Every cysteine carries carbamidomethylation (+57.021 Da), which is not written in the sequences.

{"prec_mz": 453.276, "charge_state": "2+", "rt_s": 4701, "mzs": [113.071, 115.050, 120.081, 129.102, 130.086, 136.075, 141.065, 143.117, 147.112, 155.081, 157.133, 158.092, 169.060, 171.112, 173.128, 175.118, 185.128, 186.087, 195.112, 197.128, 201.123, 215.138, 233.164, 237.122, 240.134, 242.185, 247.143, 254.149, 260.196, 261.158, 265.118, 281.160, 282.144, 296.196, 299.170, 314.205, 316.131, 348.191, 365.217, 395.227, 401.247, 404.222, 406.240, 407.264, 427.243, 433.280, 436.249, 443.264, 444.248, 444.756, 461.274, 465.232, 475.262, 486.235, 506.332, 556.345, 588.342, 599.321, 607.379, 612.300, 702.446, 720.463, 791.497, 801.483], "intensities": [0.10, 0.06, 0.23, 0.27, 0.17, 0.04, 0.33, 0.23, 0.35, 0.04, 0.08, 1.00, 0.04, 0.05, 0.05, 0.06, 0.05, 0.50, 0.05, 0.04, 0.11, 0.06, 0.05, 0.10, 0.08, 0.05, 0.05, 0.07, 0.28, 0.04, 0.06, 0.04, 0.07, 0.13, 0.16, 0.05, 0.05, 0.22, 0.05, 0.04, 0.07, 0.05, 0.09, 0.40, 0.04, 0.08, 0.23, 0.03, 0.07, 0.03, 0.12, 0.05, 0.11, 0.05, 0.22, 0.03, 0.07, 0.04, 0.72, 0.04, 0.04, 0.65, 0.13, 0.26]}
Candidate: NALTVFLK
Est. probability: 0.99
PTMs: none; Theoretical neutral mass: 904.5382 Da; Intensity explained: 70%; Organism: Marchantia polymorpha; Precursor neutral mass: 904.537 Da; Residues the ladder does not order: none
Ion assignments:
y1+ 147.112
y2+ 260.196
y3+ 407.264
y4+ 506.332
y5+ 607.379
y6+ 720.463
y7+ 791.497
b2+ 186.087
b3+ 299.170
y1-H2O+ 129.102
y1-NH3+ 130.086
y2-H2O+ 242.185
y6-H2O+ 702.446
b2-NH3+ 169.060
b3-H2O+ 281.160
b3-NH3+ 282.144
a2+ 158.092
int. AL-CO 157.133
int. TV-CO 173.128
int. AL 185.128
int. LT-H2O 197.128
int. TV 201.123
int. LT 215.138
int. FL-CO 233.164
int. VF 247.143
int. FL 261.158
int. LTV-H2O 296.196
int. LTV 314.205
int. TVF 348.191
int. LTVF 461.274
Imm-F 120.081
Probable second peptide in the scan: GIPAM[+15.9949]LGIIATQR (3+), giving b2+ 171.112, y1+ 175.118, y3+ 404.222, y4+ 475.262, b5+ 486.235, y5+ 588.342, b6+ 599.321

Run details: The sample was obtained from Marchantia polymorpha. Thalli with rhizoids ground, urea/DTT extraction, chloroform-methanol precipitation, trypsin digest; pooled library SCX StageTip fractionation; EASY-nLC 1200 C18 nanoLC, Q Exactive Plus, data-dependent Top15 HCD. Recorded for this sample: run type: fraction series; material: thallus with rhizoids; pooled conditions: Tak-1, Tak-2, Mpfer-1, Mpmri-1; extract: strong cation exchange fractionation; fraction: SCX fraction 8. Digest: trypsin. Which instrument and fragmentation? Q Exactive Plus and HCD.